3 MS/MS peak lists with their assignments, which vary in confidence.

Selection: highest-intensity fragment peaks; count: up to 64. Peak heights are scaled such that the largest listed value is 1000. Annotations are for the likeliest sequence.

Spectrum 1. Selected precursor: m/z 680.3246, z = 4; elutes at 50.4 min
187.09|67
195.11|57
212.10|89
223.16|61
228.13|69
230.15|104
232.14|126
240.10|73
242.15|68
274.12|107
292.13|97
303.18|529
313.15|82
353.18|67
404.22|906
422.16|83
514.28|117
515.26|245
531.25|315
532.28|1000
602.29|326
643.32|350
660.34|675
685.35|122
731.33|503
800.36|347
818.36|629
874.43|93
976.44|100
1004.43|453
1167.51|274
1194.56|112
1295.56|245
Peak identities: 232.14 y2 +GR, 303.18 y3 +A, 404.22 y4 +T, 532.28 y5 +Q, 660.34 y6 +Q, 1194.56 y10, 531.25 b4, 602.29 b5 +A, 731.33 b6 +E, 818.36 b7 +S, 1004.43 b8 +W, 1167.51 b9 +Y, 1295.56 b10 +Q, 514.28 y5-H2O, 515.26 y5-NH3, 643.32 y6-NH3, 800.36 b7-H2O, 230.15 internal TK, 242.15 internal LQ, 274.12 internal SW, 292.13 internal YQ, 422.16 internal YEE
Candidate: (+57.02)-SRTEAESWYQTKYEELQQTAGR
Confidence in the match: likely, 70%

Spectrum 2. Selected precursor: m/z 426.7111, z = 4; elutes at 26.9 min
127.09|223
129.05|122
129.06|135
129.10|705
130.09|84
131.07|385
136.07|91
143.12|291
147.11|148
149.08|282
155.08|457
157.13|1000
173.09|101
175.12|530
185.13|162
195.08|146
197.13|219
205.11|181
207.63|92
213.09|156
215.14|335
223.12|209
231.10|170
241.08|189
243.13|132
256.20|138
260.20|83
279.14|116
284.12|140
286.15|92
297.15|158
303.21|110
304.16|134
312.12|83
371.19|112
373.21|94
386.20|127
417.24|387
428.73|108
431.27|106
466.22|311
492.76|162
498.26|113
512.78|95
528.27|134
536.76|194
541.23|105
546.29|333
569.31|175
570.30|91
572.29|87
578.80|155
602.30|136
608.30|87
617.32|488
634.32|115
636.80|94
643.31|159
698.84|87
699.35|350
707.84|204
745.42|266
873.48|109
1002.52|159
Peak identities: 175.12 y1 +R, 304.16 y2 +E, 417.24 y3 +L, 546.29 y4 +E, 617.32 y5 +A, 745.42 y6 +K, 373.21 y6²⁺, 873.48 y7 +Q, 1002.52 y8 +E, 129.06 b1 +(+57.02)-A, 371.19 b3 +LE, 286.15 y2-H2O, 528.27 y4-H2O, 428.73 y7-NH3²⁺, 492.76 y8-H2O²⁺, 386.20 internal EQK
Candidate: (+57.02)-ALEEAMEQKAELER
Confidence in the match: toss-up, 55%
Lower-ranked matches: ALE(+57.02)EAMEQKAELER (long shot, 10%)
Positional isomers that this scan does not fully resolve.

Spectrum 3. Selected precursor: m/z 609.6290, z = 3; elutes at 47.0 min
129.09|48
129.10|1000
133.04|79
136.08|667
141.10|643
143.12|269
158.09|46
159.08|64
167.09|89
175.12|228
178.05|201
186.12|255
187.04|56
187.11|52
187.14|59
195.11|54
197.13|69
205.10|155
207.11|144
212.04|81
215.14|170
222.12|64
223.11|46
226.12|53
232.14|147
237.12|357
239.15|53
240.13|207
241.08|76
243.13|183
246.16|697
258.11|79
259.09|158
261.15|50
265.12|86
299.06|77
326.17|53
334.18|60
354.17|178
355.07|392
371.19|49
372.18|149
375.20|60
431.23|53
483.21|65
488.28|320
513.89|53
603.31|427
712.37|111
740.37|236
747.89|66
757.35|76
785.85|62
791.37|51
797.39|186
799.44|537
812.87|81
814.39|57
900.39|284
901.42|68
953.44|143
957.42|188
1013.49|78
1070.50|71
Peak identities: 175.12 y1 +R, 246.16 y2 +A, 375.20 y3 +E, 488.28 y4 +L, 603.31 y5 +D, 740.37 y6 +H, 900.39 y7 +C(+57.02), 1013.49 y8 +I, 785.85 y12²⁺, 814.39 b6, 791.37 b12²⁺, 158.09 y1-NH3, 239.15 b2-H2O, 240.13 b2-NH3, 334.18 b5-H2O²⁺, 354.17 internal LEE-H2O, 372.18 internal LEE, 133.04 Imm-C(cam)
Candidate: KQE(+57.02)LEEIC(+57.02)HDLEAR
Confidence in the match: long shot, 25%
Lower-ranked matches: KQELE(+57.02)EIC(+57.02)HDLEAR (long shot, 25%); KQELEE(+57.02)IC(+57.02)HDLEAR (long shot, 25%)
Positional isomers that this scan does not fully resolve.

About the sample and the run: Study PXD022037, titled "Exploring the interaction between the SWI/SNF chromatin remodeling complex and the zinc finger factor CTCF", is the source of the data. Derived from Homo sapiens. Affinity purification mass spectrometry of CTCF immunoprecipitates from a Wilms tumour cell line overexpressing CTCF, to map co-associated SWI/SNF chromatin remodeling complex subunits. Lysates were treated with or without Benzonase to remove DNA/RNA-mediated associations, and an IgG immunoprecipitation served as negative control. Experimental condition: strain: WiT49; material: cell lysate immunoprecipitate; genotype: CTCF overexpression; treatment: anti-CTCF immunoprecipitation; lysate pretreatment: Benzonase. Proteins were digested with trypsin. Instrument and fragmentation method: Q Exactive HF, HCD.